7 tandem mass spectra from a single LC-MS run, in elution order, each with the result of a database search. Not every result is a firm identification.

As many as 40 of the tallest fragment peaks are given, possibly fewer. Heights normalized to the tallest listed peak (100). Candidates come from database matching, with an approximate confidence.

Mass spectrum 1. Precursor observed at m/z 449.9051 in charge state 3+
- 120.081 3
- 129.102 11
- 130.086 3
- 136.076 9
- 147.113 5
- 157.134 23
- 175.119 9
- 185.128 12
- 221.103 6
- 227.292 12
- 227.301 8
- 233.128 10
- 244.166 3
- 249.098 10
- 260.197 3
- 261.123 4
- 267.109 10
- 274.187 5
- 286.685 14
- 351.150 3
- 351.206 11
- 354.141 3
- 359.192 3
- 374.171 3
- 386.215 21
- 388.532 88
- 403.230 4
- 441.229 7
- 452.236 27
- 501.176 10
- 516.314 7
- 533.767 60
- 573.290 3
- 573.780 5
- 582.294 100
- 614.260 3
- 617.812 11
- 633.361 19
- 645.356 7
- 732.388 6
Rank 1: LAPYSDELRQR, confident, 99%
Mods: none | Molecular formula: C58H94N18O19 | Error: -0.6 ppm
Peaks accounted for:
y1+	175.119
y4++	286.685
y5++	351.206
y7++	452.236
y8++	533.767
y9++	582.294
y9+++	388.532
y10++	617.812
b2+	185.128
y9-H2O++	573.290
y9-NH3++	573.780
a2+	157.134
internal PY-CO	233.128
internal PY	261.123
Imm-Y	136.076

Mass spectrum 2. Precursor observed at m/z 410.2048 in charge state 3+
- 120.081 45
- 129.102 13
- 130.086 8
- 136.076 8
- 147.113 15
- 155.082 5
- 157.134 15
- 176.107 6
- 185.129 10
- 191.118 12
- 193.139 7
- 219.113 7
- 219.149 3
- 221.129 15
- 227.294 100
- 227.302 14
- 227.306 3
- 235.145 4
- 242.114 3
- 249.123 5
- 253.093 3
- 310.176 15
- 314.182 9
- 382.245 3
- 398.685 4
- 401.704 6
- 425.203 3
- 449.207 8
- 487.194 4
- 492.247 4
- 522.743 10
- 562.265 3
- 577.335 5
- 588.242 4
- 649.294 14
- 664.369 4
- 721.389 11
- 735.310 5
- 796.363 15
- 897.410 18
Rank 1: LAFTFSHDYK, confident, 99%
Mods: none | Molecular formula: C59H81N13O16 | Error: +0.1 ppm
Peaks accounted for:
y1+	147.113
y2+	310.176
y3+	425.203
y4+	562.265
y5+	649.294
y6+	796.363
y6++	398.685
y7+	897.410
y7++	449.207
y8++	522.743
b2+	185.129
y1-H2O+	129.102
y1-NH3+	130.086
a2+	157.134
internal AF-CO	191.118
internal AF	219.113
internal FT-CO	221.129
internal FT	249.123
internal HD	253.093
internal FSHD	487.194
Imm-F	120.081
Imm-Y	136.076

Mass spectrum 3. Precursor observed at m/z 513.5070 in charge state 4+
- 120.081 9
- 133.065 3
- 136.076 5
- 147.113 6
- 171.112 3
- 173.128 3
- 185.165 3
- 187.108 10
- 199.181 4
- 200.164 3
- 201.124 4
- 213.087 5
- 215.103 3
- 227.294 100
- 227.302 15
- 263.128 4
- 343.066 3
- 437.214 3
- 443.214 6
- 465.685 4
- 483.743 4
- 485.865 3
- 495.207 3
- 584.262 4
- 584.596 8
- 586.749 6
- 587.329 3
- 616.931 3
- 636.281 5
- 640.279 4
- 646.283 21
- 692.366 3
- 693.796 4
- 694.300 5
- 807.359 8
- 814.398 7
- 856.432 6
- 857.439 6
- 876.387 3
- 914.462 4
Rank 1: VDIDVPDVDVQGPDW(+3.99)HLK, doubtful, 35%; other, leaning, 65%
Peaks accounted for:
y1+	147.113
y4+	587.329
y7+	856.432
b2+	215.103
b4+	443.214
y8-H2O++	483.743
a2+	187.108
y7+ M+1	857.439

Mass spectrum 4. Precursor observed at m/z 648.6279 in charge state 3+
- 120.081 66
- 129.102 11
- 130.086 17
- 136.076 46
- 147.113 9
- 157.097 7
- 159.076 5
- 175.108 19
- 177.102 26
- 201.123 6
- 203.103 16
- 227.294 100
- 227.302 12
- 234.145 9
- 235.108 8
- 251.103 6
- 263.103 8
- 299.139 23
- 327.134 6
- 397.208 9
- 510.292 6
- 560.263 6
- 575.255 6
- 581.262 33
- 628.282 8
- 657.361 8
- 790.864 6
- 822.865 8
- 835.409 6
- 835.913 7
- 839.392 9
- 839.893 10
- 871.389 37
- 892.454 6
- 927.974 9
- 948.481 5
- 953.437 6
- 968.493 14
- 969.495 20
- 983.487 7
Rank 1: TTPPM(+15.99)LDSDGSFFLYSK plus a sodium ion in place of a proton (+21.982 Da), site not determined, leaning, 70%; TTPP(+15.99)MLDSDGSFFLYSK with a sodium ion in place of a proton (+21.982 Da) (unlocalised), doubtful, 15%; other, doubtful, 15%
These differ only in where the modification sits.
Peaks accounted for for the first candidate:
y1+	147.113
y2+	234.145
y4+	510.292
y5+	657.361
y8+	948.481
y14++	822.865
y15++	871.389
y15+++	581.262
b2+	203.103
b4+	397.208
y1-H2O+	129.102
y1-NH3+	130.086
y14-CH4SO++	790.864
y15-CH4SO++	839.392
a2+	175.108
internal SF	235.108
internal YS	251.103
Imm-F	120.081
Imm-Y	136.076
y15-CH4SO++ M+1	839.893

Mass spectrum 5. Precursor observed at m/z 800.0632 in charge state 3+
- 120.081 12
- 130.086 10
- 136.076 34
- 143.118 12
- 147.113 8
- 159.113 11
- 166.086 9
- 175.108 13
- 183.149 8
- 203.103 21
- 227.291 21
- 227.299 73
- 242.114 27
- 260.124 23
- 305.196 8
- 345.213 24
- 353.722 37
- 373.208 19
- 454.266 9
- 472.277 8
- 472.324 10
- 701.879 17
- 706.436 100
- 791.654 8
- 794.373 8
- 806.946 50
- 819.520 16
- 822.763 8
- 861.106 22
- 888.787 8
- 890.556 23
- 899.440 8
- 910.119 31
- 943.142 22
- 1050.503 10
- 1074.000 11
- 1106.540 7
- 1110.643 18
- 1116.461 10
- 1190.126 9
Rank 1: SVIDYELIDQDARDLYDAGVK, tentative, 55%; other, tentative, 45%
Peaks accounted for:
y1+	147.113
y19++	1106.540
y1-NH3+	130.086
a2+	159.113
prec-NH3+++	794.373
Imm-Y	136.076

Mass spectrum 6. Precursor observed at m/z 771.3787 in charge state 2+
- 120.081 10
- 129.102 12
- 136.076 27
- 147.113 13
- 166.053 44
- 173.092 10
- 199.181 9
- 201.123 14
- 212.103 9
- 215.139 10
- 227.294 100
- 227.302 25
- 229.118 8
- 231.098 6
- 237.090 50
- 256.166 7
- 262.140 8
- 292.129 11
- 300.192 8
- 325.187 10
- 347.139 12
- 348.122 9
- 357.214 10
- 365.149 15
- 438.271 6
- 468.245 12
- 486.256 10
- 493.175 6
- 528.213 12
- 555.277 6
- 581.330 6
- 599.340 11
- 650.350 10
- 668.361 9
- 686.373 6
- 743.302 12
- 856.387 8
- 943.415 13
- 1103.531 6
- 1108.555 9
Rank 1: AALTELSLGSAYQAM(+15.99), confident, 99%
Mods: oxidation on M15 | Molecular formula: C66H108N16O24S | Error: -0.9 ppm
Peaks accounted for:
y1+	166.053
y2+	237.090
y3+	365.149
y4+	528.213
y7+	743.302
y8+	856.387
y9+	943.415
b3+	256.166
b4+	357.214
b5+	486.256
b6+	599.340
b7+	686.373
y2-CH4SO+	173.092
y3-H2O+	347.139
y3-NH3+	348.122
b5-H2O+	468.245
b6-H2O+	581.330
b7-H2O+	668.361
internal LS	201.123
internal LT	215.139
internal TE	231.098
internal YQ	292.129
Imm-Y	136.076

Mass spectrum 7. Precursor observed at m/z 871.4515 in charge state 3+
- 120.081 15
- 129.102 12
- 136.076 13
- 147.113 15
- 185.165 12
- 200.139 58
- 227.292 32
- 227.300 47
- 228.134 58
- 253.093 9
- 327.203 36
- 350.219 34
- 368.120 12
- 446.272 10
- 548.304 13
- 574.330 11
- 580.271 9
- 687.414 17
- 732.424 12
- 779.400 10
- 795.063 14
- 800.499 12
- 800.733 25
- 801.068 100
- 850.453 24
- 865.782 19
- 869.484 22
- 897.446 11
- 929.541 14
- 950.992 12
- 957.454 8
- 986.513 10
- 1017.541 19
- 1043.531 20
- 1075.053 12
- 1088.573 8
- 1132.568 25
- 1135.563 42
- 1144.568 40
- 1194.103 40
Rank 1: VIHDN(+0.98)FGIVEGLM(+15.99)TTVHAITATQK, fairly confident, 85%; other, doubtful, 15%
Mods: deamidation on N5 and oxidation on M13 | Molecular formula: C115H186N30O37S | Error: +0.4 ppm
Peaks accounted for:
y1+	147.113
y5+	548.304
y7+	732.424
y8+	869.484
y22+++	800.733
b3+	350.219
b5+	580.271
b8+	897.446
y1-H2O+	129.102
a2+	185.165
prec-NH3+++	865.782
Imm-F	120.081

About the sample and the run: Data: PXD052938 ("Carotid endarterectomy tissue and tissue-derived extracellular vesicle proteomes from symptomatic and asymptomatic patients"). The sample analysed here came from Homo sapiens. Proteolysis was carried out with trypsin. The instrument in this experiment was Orbitrap Exploris 480; ions were fragmented by HCD.